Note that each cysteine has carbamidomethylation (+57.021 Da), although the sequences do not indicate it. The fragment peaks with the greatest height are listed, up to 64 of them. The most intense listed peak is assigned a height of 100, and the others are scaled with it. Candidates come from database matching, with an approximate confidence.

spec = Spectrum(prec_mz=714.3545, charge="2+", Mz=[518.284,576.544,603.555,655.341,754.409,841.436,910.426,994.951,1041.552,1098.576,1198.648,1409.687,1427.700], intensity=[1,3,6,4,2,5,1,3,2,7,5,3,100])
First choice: DDVGK(lac)SVHELEK [0.90]
PTMs: lactylation on K5
Chemical formula: C60H98N16O24
Calculated monoisotopic mass: 1426.6940 Da
Precursor mass error: +0.3 ppm
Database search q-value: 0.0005
Protein's organism: Mus musculus
Peak labels:
y4: 518.28
y5 +H: 655.34
y6 +V: 754.41
y7 +S: 841.44
y8 +K(lac): 1041.55
y9 +G: 1098.58
b8: 910.43
parent: 1427.70

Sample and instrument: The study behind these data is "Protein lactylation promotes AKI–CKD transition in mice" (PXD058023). The sample was obtained from Mus musculus. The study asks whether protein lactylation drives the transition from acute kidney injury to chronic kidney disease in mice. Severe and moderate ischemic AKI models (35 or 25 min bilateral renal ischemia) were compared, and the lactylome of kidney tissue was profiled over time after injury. The sample: material: kidney. Protease for the digest: trypsin. Instrument used: timsTOF Pro. Charge deconvolution was applied to those fragments whose charge was readable.